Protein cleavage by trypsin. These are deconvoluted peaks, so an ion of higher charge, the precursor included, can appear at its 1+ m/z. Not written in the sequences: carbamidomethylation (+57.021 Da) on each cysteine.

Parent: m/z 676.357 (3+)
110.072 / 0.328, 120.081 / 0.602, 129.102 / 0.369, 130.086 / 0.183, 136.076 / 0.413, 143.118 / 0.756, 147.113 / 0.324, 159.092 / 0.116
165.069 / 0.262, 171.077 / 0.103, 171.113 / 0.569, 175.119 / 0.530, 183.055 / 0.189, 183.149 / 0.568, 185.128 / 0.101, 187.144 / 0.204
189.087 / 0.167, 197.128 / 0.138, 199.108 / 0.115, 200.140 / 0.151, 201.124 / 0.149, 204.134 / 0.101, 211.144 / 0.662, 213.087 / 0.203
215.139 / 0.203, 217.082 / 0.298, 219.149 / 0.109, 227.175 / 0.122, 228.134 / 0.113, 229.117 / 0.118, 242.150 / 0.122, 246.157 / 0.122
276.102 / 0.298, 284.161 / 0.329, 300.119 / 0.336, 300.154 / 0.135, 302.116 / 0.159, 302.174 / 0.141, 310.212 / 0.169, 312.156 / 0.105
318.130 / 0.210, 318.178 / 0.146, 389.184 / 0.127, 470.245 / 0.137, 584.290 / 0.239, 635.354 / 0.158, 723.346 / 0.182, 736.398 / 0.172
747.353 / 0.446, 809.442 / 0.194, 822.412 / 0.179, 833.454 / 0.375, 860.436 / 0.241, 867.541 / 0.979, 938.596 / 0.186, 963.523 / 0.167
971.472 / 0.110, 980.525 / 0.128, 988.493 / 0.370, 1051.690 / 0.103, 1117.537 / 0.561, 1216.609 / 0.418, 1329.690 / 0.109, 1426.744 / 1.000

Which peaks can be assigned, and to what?
175.119 = y1 | 246.157 = y2 | 470.245 = y4 | 584.290 = y5 | 747.353 = y6 | 860.436 = y7 | 988.493 = y8 | 1117.537 = y9 | 1216.609 = y10 | 1329.690 = y11 | 1426.744 = y12 | 171.113 = b2 | 971.472 = y8-NH3 | 143.118 = a2 | 300.119 = int. SET-H2O | 310.212 = int. PLV | 318.130 = int. SET | 110.072 = imm. H | 136.076 = imm. Y

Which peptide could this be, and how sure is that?
VASETLPLVEQLYNSHAR, 0.99

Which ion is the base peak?
That peak, m/z 1426.744, is y12: the last 12 residues (PLVEQLYNSHAR), charge 1+.

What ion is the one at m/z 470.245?
The peak at m/z 470.245 belongs to y4, i.e. the last 4 residues (SHAR), charge 1+.

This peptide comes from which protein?
Uncharacterized protein LOC118277469 isoform X1 (LOC118277469, A0A9R0EX24, Spodoptera frugiperda), residues 7315 to 7332 (other genes whose proteins hold it: 1).